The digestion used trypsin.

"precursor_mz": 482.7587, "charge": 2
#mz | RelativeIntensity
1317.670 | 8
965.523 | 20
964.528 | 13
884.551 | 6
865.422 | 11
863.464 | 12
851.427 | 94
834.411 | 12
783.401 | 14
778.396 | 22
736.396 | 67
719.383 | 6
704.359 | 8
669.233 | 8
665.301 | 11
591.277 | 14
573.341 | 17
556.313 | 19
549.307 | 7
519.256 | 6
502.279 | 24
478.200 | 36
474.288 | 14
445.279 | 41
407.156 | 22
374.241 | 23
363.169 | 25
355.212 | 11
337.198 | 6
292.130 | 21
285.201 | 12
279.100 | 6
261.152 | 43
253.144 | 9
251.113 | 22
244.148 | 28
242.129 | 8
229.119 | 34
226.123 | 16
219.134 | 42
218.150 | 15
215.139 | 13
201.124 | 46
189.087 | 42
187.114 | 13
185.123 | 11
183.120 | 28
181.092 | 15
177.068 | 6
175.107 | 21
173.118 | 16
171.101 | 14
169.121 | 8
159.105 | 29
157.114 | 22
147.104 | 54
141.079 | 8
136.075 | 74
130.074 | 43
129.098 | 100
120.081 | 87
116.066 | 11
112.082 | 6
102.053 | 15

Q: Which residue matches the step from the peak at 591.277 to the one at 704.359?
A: The observed gap, 113.082, agrees with the residue mass of leucine or isoleucine (L/I), 113.084.

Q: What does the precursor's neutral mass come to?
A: 963.503 Da = 2 × (m/z − 1.00728).

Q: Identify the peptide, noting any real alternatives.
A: IDYQALNK
P(correct): 99%
Next best: none in contention

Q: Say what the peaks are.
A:
mz,ion
261.152,y2
374.241,y3
445.279,y4
573.341,y5
736.396,y6
851.427,y7
229.119,b2
591.277,b5
704.359,b6
556.313,y5-17
719.383,y6-17
834.411,y7-17
201.124,a2
363.169,YQA internal
407.156,DYQ internal
136.075,imm. Y

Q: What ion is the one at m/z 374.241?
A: m/z 374.241 is y3: the last 3 residues (LNK), charge 1+.

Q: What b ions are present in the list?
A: b2, b5 and b6.

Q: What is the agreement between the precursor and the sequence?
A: Expected m/z 482.7585; deviation +0.3 ppm.

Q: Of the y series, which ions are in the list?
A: y2, y3, y4, y5, y6 and y7.